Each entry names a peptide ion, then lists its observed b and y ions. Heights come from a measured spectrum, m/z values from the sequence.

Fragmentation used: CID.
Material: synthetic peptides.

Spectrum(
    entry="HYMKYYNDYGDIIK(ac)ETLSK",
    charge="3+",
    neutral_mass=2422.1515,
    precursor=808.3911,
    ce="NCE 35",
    mz=[234.145, 289.163, 301.130, 347.229, 374.216, 430.758, 432.170, 443.699, 448.277, 487.300, 558.234, 560.265, 573.324, 577.319, 639.766, 654.856, 668.277, 712.369, 723.328, 725.790, 747.425, 769.391, 782.332, 838.874, 850.923, 860.509, 886.392, 923.927, 932.454, 973.593, 988.448, 996.502, 1000.435, 1038.972, 1062.022, 1088.620, 1095.514, 1115.462, 1139.030, 1143.554, 1145.641, 1278.525, 1308.705, 1335.546, 1423.731, 1450.573, 1537.774, 1563.657, 1863.901],
    intensity=[20, 30, 170, 80, 20, 140, 80, 90, 130, 70, 230, 90, 30, 230, 170, 80, 50, 90, 170, 999, 769, 150, 539, 200, 100, 899, 130, 220, 60, 350, 130, 110, 120, 180, 360, 190, 90, 140, 110, 410, 659, 40, 190, 30, 20, 60, 20, 20, 10],
    ann=["y2", "y5++", "b2", "y3", "y6++", "y7++", "b3", "b6++", "y4", "y8++", "b8++", "b4", "y10++", "y5", "b9++", "y11++", "b10++", "y12++", "b5", "b11++", "y6", "y13++", "b12++", "b13++", "y14++", "y7", "b6", "b14++", "y15++", "y8", "b15++", "y16++", "b7", "b16++", "y17++", "y9", "b17++", "b8", "b18++", "y18++", "y10", "b9", "y11", "b10", "y12", "b11", "y13", "b12", "y15"]
)

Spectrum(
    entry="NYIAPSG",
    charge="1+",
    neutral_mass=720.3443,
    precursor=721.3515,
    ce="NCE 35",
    mz=[260.124, 278.114, 331.161, 391.198, 444.245, 462.235, 559.287, 607.309, 646.320],
    intensity=[270, 120, 310, 539, 120, 999, 50, 10, 60],
    ann=["y3", "b2", "y4", "b3", "y5", "b4", "b5", "y6", "b6"]
)

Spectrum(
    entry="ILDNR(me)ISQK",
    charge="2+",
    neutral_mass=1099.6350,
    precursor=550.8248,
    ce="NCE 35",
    mz=[227.175, 275.171, 313.685, 342.202, 362.203, 370.227, 380.227, 413.743, 437.741, 456.245, 475.287, 477.772, 494.283, 626.362, 645.404, 739.446, 759.447, 826.478, 874.474, 954.537, 987.558],
    intensity=[100, 30, 10, 120, 200, 100, 999, 20, 390, 20, 140, 50, 569, 190, 50, 320, 300, 360, 599, 579, 80],
    ann=["b2", "y2", "b5++", "b3", "y3", "b6++", "y6++", "b7++", "y7++", "b4", "y4", "b8++", "y8++", "b5", "y5", "b6", "y6", "b7", "y7", "b8", "y8"]
)

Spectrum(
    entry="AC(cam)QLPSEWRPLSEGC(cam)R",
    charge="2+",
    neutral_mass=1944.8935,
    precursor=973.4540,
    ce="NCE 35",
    mz=[335.150, 360.134, 392.171, 473.218, 487.745, 521.214, 570.270, 580.785, 608.246, 613.293, 645.306, 657.302, 669.835, 688.822, 713.351, 721.330, 737.349, 777.872, 786.345, 793.891, 806.383, 818.383, 857.920, 886.398, 937.935, 1128.526, 1160.563, 1225.578, 1289.606, 1338.662, 1376.638, 1425.694, 1473.690, 1554.737, 1586.774, 1611.758, 1771.789],
    intensity=[10, 103, 330, 103, 21, 51, 41, 505, 93, 51, 31, 51, 10, 51, 31, 41, 288, 21, 113, 185, 21, 999, 113, 72, 247, 525, 494, 10, 21, 103, 10, 82, 51, 711, 10, 21, 103],
    ann=["y2", "b3", "y3", "b4", "y8++", "y4", "b5", "y9++", "y5", "b10++", "y10++", "b6", "b11++", "y11++", "b12++", "y6", "y12++", "b13++", "b7", "y13++", "b14++", "y7", "y14++", "b15++", "y15++", "b9", "y9", "b10", "y10", "b11", "y11", "b12", "y12", "b13", "y13", "b14", "b15"]
)